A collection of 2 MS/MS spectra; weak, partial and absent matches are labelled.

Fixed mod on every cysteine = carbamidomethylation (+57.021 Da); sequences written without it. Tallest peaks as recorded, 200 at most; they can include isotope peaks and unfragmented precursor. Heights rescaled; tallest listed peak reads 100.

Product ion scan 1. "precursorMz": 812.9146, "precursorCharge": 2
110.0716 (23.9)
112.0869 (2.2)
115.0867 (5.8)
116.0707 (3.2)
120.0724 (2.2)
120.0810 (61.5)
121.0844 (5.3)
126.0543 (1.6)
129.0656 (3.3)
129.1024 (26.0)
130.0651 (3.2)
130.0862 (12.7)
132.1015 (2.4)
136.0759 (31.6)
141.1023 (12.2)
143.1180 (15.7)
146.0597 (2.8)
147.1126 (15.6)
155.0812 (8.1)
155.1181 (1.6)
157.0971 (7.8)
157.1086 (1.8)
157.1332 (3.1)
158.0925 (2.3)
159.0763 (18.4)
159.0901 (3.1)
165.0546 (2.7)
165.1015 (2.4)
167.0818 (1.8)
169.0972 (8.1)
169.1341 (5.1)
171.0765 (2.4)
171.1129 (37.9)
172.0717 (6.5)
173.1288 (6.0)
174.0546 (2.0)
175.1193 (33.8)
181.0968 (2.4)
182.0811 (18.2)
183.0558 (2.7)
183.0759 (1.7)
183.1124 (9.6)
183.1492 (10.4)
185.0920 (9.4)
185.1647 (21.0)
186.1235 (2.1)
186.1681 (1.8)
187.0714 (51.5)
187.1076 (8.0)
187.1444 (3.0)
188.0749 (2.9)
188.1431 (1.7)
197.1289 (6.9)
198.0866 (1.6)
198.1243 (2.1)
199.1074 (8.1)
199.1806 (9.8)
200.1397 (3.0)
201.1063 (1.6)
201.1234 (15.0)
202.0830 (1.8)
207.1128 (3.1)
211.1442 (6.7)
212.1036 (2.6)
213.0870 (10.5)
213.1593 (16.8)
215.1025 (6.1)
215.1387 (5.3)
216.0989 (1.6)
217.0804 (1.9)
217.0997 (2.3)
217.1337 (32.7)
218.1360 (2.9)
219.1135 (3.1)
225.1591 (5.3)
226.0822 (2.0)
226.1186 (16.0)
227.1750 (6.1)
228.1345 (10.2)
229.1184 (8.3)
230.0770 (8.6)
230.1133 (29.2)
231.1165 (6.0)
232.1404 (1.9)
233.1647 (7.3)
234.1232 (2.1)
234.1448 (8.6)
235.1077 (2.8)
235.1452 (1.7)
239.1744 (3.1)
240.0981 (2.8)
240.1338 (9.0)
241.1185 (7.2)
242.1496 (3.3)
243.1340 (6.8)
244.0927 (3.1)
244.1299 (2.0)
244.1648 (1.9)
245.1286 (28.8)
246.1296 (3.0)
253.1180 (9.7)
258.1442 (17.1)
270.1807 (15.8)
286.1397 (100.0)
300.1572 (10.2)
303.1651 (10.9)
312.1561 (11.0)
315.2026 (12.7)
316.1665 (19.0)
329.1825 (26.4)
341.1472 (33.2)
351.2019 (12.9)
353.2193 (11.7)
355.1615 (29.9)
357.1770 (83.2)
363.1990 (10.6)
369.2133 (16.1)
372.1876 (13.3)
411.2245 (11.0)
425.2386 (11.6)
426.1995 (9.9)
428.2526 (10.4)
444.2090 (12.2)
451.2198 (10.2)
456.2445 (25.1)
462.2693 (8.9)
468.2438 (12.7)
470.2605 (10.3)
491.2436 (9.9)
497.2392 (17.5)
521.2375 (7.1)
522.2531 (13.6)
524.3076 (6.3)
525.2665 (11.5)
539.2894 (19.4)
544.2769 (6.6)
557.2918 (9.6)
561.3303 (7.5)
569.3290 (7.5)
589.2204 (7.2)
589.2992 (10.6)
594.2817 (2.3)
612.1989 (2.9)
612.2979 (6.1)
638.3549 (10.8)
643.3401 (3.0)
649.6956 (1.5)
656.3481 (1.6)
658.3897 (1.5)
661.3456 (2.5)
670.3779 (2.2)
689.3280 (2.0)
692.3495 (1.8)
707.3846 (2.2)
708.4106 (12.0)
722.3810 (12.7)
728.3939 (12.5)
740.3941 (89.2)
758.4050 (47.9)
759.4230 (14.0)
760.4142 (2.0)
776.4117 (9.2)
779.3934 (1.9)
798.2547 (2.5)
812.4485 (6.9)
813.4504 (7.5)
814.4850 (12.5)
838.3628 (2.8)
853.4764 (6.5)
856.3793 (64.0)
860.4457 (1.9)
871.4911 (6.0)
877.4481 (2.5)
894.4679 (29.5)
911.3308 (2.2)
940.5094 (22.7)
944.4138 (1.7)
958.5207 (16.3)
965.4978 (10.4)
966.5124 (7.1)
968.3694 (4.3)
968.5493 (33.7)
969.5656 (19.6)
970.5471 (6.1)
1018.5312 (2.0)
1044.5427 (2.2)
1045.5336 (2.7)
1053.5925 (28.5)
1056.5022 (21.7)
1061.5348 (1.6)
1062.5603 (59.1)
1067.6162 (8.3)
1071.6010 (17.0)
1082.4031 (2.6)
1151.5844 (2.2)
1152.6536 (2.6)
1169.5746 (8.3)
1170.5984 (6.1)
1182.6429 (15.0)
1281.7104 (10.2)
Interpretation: GEVAVLSLPGLTSS[Phospho]SK
Probability: 65%
Alternatives: GEVAVLSLPGLTS[Phospho]SSK (prob. 25%); GEVAVLSLPGLT[Phospho]SSSK (prob. 5%)
Ions assigned (top candidate): 129.1024 is y1-H2O+, 130.0862 is y1-NH3+, 147.1126 is y1+, 159.0763 is a2+, 187.0714 is b2+, 188.0749 is b2+ iso1, 234.1448 is y2+, 258.1442 is a3+, 270.1807 is internal VAV, 286.1397 is b3+, 300.1572 is internal EVA, 303.1651 is y3-H3PO4+, 329.1825 is a4+, 357.1770 is b4+, 369.2133 is internal PGLT, 428.2526 is a5+, 456.2445 is b5+, 491.2436 is y5-H3PO4+, 569.3290 is b6+, 589.2204 is y5+, 638.3549 is b7-H2O+, 661.3456 is y7-H3PO4+, 758.4050 is y8-H3PO4+, 838.3628 is y8-H2O+, 856.3793 is y8+, 871.4911 is y9-H3PO4+, 958.5207 is y10-H3PO4+, 1056.5022 is y10+, 1071.6010 is y11-H3PO4+, 1169.5746 is y11+

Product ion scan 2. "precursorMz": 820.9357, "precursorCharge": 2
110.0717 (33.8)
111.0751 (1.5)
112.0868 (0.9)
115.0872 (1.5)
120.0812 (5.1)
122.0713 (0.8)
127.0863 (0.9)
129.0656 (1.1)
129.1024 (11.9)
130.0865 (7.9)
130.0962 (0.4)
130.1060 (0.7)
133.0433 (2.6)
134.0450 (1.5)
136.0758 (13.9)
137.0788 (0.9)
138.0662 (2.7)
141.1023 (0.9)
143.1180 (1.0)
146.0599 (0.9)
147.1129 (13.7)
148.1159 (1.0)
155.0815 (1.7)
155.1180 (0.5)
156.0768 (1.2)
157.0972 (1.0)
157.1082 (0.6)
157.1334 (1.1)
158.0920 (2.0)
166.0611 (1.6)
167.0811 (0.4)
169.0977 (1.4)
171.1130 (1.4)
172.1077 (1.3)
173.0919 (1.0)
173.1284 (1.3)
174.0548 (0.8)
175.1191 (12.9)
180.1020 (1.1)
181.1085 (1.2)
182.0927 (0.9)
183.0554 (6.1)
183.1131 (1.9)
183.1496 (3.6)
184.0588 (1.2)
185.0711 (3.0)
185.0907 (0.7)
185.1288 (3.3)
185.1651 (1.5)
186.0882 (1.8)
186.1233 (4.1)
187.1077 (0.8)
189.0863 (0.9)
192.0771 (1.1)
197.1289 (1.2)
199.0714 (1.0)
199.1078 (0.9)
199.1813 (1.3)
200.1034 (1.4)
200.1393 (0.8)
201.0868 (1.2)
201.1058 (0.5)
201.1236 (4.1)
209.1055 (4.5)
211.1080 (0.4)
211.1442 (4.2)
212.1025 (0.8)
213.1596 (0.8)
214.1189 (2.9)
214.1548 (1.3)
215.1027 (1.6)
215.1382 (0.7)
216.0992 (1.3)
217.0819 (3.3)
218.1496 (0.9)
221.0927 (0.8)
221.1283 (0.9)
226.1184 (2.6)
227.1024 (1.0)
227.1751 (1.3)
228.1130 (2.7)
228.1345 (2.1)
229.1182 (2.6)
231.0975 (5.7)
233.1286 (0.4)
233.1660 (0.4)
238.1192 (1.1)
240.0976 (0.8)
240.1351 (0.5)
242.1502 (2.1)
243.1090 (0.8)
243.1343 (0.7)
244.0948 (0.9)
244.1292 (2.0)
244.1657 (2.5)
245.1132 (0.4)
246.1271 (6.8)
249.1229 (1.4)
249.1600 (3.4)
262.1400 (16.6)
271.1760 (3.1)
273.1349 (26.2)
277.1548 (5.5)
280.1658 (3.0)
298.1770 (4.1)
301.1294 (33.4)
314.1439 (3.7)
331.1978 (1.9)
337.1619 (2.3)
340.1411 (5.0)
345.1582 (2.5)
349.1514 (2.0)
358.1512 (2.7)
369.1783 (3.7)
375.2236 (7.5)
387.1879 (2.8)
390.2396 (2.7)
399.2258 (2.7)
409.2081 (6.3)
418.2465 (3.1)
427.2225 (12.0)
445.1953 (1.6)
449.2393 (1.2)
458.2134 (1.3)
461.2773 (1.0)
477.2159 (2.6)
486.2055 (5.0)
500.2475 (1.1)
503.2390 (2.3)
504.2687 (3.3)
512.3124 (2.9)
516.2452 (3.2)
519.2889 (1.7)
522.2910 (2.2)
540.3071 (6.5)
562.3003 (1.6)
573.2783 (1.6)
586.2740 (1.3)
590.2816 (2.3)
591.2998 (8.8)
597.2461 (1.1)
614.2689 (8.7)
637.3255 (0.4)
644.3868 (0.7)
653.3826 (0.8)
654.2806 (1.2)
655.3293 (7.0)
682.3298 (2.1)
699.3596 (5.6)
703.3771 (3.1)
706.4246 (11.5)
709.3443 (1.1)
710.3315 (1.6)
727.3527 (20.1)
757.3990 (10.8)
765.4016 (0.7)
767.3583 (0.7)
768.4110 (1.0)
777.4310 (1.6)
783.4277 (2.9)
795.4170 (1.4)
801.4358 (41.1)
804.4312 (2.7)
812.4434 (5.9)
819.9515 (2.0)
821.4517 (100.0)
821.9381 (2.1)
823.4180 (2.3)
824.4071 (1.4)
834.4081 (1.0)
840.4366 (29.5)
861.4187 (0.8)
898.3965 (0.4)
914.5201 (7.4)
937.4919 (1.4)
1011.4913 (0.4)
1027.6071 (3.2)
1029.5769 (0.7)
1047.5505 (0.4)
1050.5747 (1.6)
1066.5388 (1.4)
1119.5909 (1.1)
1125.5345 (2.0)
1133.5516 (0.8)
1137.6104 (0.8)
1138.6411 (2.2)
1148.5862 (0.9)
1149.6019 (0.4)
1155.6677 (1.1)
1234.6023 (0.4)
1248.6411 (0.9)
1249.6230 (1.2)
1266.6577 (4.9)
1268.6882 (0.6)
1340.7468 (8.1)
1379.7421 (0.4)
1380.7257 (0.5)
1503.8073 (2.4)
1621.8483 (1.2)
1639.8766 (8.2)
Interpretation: HYGQQIIPLSEIDK
Probability: 99%
Ions assigned: 110.0717 is immonium H, 111.0751 is immonium H iso1, 129.1024 is y1-H2O+, 130.0865 is y1-NH3+, 130.1060 is y1-H2O+ iso1, 136.0758 is immonium Y, 137.0788 is immonium Y iso1, 147.1129 is y1+, 148.1159 is y1+ iso1, 158.0920 is internal GQ-CO, 173.1284 is internal LS-CO, 183.1131 is internal LS-H2O, 183.1496 is internal IP-CO, 186.0882 is internal GQ, 189.0863 is internal SE-CO, 199.0714 is internal SE-H2O, 199.1813 is internal II-CO, 201.1236 is internal LS, 211.1442 is internal IP, 214.1548 is internal QI-CO, 215.1382 is internal EI-CO, 217.0819 is internal SE, 221.0927 is internal YG, 227.1751 is internal II, 229.1182 is internal ID, 242.1502 is internal QI, 243.1343 is internal EI, 244.1292 is y2-H2O+, 245.1132 is y2-NH3+, 262.1400 is y2+, 273.1349 is a2+, 280.1658 is internal PLS-H2O, 298.1770 is internal PLS, 301.1294 is b2+, 314.1439 is internal GQQ, 340.1411 is b3-H2O+, 349.1514 is internal YGQ, 358.1512 is b3+, 375.2236 is y3+, 427.2225 is internal PLSE, 445.1953 is internal SEID, 458.2134 is a4+, 486.2055 is b4+, 504.2687 is y4+, 540.3071 is internal PLSEI, 586.2740 is a5+, 591.2998 is y5+, 597.2461 is b5-NH3+, 614.2689 is b5+, 655.3293 is internal PLSEID, 699.3596 is a6+, 709.3443 is b6-H2O+, 710.3315 is b6-NH3+, 727.3527 is b6+, 783.4277 is y7-H2O+, 801.4358 is y7+, 812.4434 is a7+, 823.4180 is b7-NH3+, 840.4366 is b7+, 914.5201 is y8+, 937.4919 is b8+, 1027.6071 is y9+, 1050.5747 is b9+, 1119.5909 is b10-H2O+, 1137.6104 is b10+, 1138.6411 is y10-NH3+, 1155.6677 is y10+, 1248.6411 is b11-H2O+, 1249.6230 is b11-NH3+, 1266.6577 is b11+, 1340.7468 is y12+, 1379.7421 is b12+, 1503.8073 is y13+

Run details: The study's record names Spodoptera frugiperda and Trichoplusia ni. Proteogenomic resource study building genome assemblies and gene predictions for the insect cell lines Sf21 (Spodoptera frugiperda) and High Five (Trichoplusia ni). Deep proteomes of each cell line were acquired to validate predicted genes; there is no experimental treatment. The proteins had been digested by trypsin. Note that fragments of known charge are reported as if singly charged.